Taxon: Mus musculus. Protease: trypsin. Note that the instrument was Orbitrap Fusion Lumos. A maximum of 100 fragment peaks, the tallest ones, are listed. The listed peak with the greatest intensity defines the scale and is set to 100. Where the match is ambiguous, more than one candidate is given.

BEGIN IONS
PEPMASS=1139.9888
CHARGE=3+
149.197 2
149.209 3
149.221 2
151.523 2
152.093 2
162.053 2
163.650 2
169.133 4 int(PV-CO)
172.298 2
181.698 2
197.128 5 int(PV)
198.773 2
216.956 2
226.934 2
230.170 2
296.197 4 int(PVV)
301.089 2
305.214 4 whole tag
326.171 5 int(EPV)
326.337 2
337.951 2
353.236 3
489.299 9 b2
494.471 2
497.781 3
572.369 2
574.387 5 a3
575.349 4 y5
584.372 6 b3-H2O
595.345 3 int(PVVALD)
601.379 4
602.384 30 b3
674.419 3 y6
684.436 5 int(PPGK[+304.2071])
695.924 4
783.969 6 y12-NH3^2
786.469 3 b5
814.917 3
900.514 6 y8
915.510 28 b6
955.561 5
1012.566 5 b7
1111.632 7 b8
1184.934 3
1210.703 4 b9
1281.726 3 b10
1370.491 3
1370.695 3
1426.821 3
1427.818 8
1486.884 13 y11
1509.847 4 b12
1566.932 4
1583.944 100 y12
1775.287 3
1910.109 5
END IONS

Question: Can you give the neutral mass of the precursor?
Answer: The calculation (m/z − 1.00728) × 3 returns 3416.945 Da.

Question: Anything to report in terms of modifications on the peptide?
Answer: Yes, the peptide has a TMTpro tag on the N-terminus and a TMTpro tag on K19.

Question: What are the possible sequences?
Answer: {"[+304.2071]-PSLPSEPVVALDPIDPPGK[+304.2071]PEVISVTR": "99%"}